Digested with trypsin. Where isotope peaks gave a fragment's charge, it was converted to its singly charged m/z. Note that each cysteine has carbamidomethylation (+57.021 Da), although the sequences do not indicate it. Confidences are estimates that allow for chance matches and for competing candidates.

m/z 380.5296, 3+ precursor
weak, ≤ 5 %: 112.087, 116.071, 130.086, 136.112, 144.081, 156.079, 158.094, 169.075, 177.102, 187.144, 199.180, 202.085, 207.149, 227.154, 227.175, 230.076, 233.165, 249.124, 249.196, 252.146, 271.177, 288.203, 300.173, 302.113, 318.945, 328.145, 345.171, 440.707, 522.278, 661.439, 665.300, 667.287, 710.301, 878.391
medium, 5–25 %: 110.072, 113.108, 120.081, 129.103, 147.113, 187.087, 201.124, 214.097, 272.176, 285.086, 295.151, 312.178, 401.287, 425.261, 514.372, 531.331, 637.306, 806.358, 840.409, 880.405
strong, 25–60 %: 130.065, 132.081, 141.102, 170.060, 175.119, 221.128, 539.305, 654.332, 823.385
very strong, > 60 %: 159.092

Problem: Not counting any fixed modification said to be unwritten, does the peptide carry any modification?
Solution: The answer is no.

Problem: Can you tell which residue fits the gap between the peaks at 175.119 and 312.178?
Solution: The peaks are 137.059 apart, matching histidine (H) with residue mass 137.059.

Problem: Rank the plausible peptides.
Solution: LWWDNLHR
How sure: high, 98%

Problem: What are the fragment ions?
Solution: 110.072 imm. H | 112.087 imm. R-NH3 | 158.094 y1-NH3 | 159.092 imm. W | 175.119 y1 | 230.076 int DN | 272.176 a2 | 295.151 y2-NH3 | 300.173 b2 | 302.113 int WD | 312.178 y2 | 425.261 y3 | 522.278 y4-NH3 | 539.305 y4 | 637.306 y5-NH3 | 654.332 y5 | 823.385 y6-NH3 | 840.409 y6

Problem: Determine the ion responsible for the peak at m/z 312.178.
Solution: The peak at m/z 312.178 comes from y2, that is, the last 2 residues (HR), charge 1+.

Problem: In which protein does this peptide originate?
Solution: isopentenyl-diphosphate Delta-isomerase (SFRICE_004846, A0A2H1WCZ9, Spodoptera frugiperda), residues 187 to 194 (not unique: other genes encoding it, 4).

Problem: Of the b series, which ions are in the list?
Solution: b2.

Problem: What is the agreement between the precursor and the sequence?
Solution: The calculated value is m/z 380.5297, and the resulting error is -0.2 ppm.